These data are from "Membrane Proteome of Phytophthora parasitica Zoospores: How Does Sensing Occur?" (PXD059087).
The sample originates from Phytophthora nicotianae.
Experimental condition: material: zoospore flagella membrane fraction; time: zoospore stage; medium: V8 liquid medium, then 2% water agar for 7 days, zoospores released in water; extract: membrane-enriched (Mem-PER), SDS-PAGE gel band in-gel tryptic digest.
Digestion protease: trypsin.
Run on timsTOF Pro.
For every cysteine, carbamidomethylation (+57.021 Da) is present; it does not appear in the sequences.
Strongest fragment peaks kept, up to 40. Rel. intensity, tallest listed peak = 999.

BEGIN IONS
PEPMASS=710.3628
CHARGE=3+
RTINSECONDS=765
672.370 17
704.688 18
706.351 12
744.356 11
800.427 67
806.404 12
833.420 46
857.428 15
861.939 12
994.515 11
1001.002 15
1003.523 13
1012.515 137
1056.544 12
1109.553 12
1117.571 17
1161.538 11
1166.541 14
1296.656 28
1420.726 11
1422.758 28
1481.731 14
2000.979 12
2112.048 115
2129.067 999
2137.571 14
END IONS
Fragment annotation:
2129.067 → precursor
1012.515 → y10
800.427 → y8
833.420 → b7
1296.656 → y13
704.688 → precursor-NH3+++
1117.571 → b10
672.370 → y6
1001.002 → y19++
1166.541 → y12-NH3
1481.731 → y15
1003.523 → b9
861.939 → y17++
2000.979 → y19
994.515 → y10-H2O
Top candidate: KDYLQGQIGNPDGADAPNKK (confidence 90%)
Modified residues: none; Calculated monoisotopic mass: 2128.0549 Da; Explained intensity: 85%; Backbone bonds with an ion: 8 of 19; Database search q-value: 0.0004; Measured neutral mass: 2128.067 Da